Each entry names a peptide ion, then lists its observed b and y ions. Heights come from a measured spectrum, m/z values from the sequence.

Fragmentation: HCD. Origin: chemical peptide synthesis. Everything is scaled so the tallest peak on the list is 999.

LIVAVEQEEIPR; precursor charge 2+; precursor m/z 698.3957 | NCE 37
	175.119; 120 "y1"
	227.175; 999 "b2"
	272.172; 599 "y2"
	326.244; 310 "b3"
	385.256; 250 "y3"
	397.281; 150 "b4"
	514.298; 220 "y4"
	643.341; 190 "y5"
	771.400; 400 "y6"
	900.442; 659 "y7"
	999.511; 519 "y8"
	1070.548; 749 "y9"
	1169.616; 609 "y10"
	1282.700; 20 "y11"

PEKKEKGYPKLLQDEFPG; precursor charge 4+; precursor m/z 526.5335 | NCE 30
	173.092; 999 "y2"
	227.103; 40 "b2"
	242.150; 20 "b4²⁺"
	320.160; 20 "y3"
	355.198; 20 "b3"
	370.719; 20 "b6²⁺"
	480.761; 90 "b8²⁺"
	483.293; 20 "b4"
	513.968; 30 "b13³⁺"
	529.287; 10 "b9²⁺"
	552.310; 160 "b14³⁺"
	583.645; 40 "y15³⁺"
	593.335; 20 "b10²⁺"
	595.324; 310 "b15³⁺"
	612.335; 20 "b5"
	644.347; 130 "b16³⁺"
	649.877; 30 "b11²⁺"
	706.419; 50 "b12²⁺"
	740.430; 20 "b6"
	770.448; 70 "b13²⁺"
	827.962; 80 "b14²⁺"
	892.483; 400 "b15²⁺"
	960.515; 30 "b8"

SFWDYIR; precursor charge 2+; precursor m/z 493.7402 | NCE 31
	175.119; 70 "y1"
	235.108; 100 "b2"
	288.203; 30 "y2"
	376.690; 20 "y5²⁺"
	450.224; 10 "y6²⁺"
	451.266; 230 "y3"
	566.293; 360 "y4"
	752.373; 999 "y5"
	899.441; 10 "y6"

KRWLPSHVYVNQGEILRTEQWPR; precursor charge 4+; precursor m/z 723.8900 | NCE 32
	175.119; 333 "y1"
	272.172; 157 "y2"
	285.203; 39 "b2"
	341.213; 39 "b5²⁺"
	384.729; 59 "b6²⁺"
	453.259; 803 "b7²⁺"
	458.251; 39 "y3"
	471.283; 39 "b3"
	502.793; 392 "b8²⁺"
	543.296; 20 "y8²⁺"
	584.325; 98 "b9²⁺"
	586.310; 98 "y4"
	599.838; 118 "y9²⁺"
	633.859; 39 "b10²⁺"
	664.359; 39 "y10²⁺"
	692.870; 157 "y11²⁺"
	715.352; 78 "y5"
	756.900; 118 "y12²⁺"
	768.452; 157 "b6"
	770.398; 20 "y19³⁺"
	813.921; 529 "y13²⁺"
	816.400; 98 "y6"
	863.455; 431 "y14²⁺"
	905.510; 98 "b7"
	944.987; 999 "y15²⁺"
	994.521; 353 "y16²⁺"
	1063.051; 39 "y17²⁺"

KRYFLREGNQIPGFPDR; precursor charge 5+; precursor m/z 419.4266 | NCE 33
	175.119; 549 "y1"
	194.103; 370 "y3²⁺"
	267.637; 20 "y4²⁺"
	285.203; 20 "b2"
	290.146; 210 "y2"
	344.674; 50 "y6²⁺"
	387.199; 999 "y3"
	388.881; 90 "b9³⁺"
	431.567; 110 "b10³⁺"
	497.285; 20 "b7²⁺"
	525.796; 40 "b8²⁺"
	534.267; 40 "y4"
	582.817; 539 "b9²⁺"
	646.847; 929 "b10²⁺"
	688.341; 160 "y6"
	703.389; 150 "b11²⁺"
	780.426; 60 "b13²⁺"

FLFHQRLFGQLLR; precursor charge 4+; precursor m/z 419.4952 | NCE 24
	175.119; 711 "y1"
	261.160; 318 "b2"
	288.203; 999 "y2"
	401.287; 818 "y3"
	415.227; 394 "b6²⁺"
	423.251; 500 "y10³⁺"
	472.274; 833 "y11³⁺"
	509.968; 651 "y12³⁺"
	545.303; 212 "b8²⁺"
	565.843; 288 "y9²⁺"
	573.814; 605 "b9²⁺"
	634.373; 409 "y10²⁺"
	637.843; 560 "b10²⁺"

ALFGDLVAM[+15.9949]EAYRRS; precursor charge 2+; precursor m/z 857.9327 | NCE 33
	185.128; 749 "b2"
	262.151; 166 "y2"
	332.197; 83 "b3"
	504.245; 333 "b5"
	606.314; 999 "y10²⁺"
	617.329; 333 "b6"
	652.353; 250 "y5"
	716.398; 166 "b7"
	765.872; 166 "y13²⁺"
	781.395; 83 "y6"
	805.411; 333 "b14²⁺"

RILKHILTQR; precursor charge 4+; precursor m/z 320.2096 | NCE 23
	175.119; 90 "y1"
	202.616; 40 "y3²⁺"
	216.815; 20 "b5³⁺"
	254.510; 10 "b6³⁺"
	259.158; 20 "y4²⁺"
	270.192; 100 "b2"
	292.204; 50 "b7³⁺"
	303.178; 290 "y2"
	324.719; 360 "b5²⁺"
	325.887; 30 "b8³⁺"
	381.261; 919 "b6²⁺"
	383.277; 40 "b3"
	384.230; 50 "y6²⁺"
	404.225; 999 "y3"
	437.803; 70 "b7²⁺"
	448.277; 50 "y7²⁺"
	488.327; 20 "b8²⁺"
	511.371; 90 "b4"
	517.309; 120 "y4"
	630.393; 30 "y5"
	648.430; 40 "b5"

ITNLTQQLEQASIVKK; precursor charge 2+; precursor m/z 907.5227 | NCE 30
	215.139; 140 "b2"
	275.208; 380 "y2"
	329.182; 659 "b3"
	374.276; 260 "y3"
	487.360; 80 "y4"
	543.314; 110 "b5"
	574.392; 160 "y5"
	645.429; 160 "y6"
	671.372; 90 "b6"
	686.893; 150 "y12²⁺"
	743.435; 270 "y13²⁺"
	773.488; 250 "y7"
	800.457; 559 "y14²⁺"
	850.981; 509 "y15²⁺"
	902.531; 490 "y8"
	912.515; 100 "b8"
	1015.615; 629 "y9"
	1143.673; 589 "y10"
	1271.732; 689 "y11"
	1372.779; 999 "y12"

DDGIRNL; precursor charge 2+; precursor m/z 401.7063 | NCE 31
	132.102; 170 "y1"
	231.061; 270 "b2"
	288.083; 70 "b3"
	402.246; 679 "y3"
	515.330; 170 "y4"
	557.268; 70 "b5"
	572.352; 999 "y5"
	687.378; 90 "y6"

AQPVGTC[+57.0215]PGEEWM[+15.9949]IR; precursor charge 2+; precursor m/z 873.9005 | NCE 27
	175.119; 10 "y1"
	200.103; 120 "b2"
	297.156; 20 "b3"
	396.224; 20 "b4"
	453.246; 10 "b5"
	554.293; 20 "b6"
	597.258; 20 "y9²⁺"
	621.318; 20 "y4"
	676.292; 10 "y11²⁺"
	714.324; 20 "b7"
	725.826; 20 "y12²⁺"
	750.360; 20 "y5"
	774.353; 999 "y13²⁺"
	936.424; 20 "y7"
	1033.477; 200 "y8"
	1193.508; 80 "y9"
	1294.555; 40 "y10"
	1351.577; 150 "y11"
	1450.645; 10 "y12"
	1547.698; 120 "y13"